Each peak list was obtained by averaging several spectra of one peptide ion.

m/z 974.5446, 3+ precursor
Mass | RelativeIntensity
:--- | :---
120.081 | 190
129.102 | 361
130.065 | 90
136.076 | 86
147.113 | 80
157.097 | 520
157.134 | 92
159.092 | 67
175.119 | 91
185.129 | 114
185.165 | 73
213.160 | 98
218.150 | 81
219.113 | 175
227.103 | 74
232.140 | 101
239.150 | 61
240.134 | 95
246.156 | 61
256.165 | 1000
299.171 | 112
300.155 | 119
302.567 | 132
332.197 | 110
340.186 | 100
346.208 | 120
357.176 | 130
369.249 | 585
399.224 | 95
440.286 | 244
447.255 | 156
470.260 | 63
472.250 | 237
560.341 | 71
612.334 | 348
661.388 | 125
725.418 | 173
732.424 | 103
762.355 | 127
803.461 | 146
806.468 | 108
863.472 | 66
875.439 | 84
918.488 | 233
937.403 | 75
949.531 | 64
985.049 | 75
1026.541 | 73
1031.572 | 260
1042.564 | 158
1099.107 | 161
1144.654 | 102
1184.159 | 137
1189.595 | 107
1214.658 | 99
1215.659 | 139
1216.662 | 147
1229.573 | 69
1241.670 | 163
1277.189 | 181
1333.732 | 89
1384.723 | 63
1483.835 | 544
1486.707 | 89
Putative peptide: (+43.01)-LVLADGLIDASAQKPELIIDAATLTGAAK
Certainty: 99%
Modifications: carbamylation on the N-terminus; Molecular formula: C129H221N33O43; Theoretical neutral mass: 2920.6121 Da; Intensity explained: 72%; Cleavages seen: 23 of 28; Order taken from the database: S11-Q13, P15-L17, G26-A27
Ion assignments:
129.102	a1
147.113	y1
157.097	b1
157.134	int. LA-CO
185.129	int. LA
185.165	int. VL-CO
213.160	int. VL
218.150	y2
227.103	int. PE
256.165	b2
300.155	int. LAD
340.186	int. PEL
346.208	y4
357.176	int. LADG
369.249	b3
399.224	int. VLAD
440.286	b4
447.255	y5
560.341	y6
612.334	b6
661.388	y7
725.418	b7
732.424	y8
803.461	y9
806.468	y16 2+
918.488	y10
949.531	y19 2+
985.049	y20 2+
1031.572	y11
1042.564	y21 2+
1099.107	y22 2+
1144.654	y12
1184.159	y24 2+
1241.670	y25 2+
1277.189	y26 2+
1333.732	y27 2+
1483.835	y15

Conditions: Sample origin: Escherichia coli. Precursor fragmentation: HCD.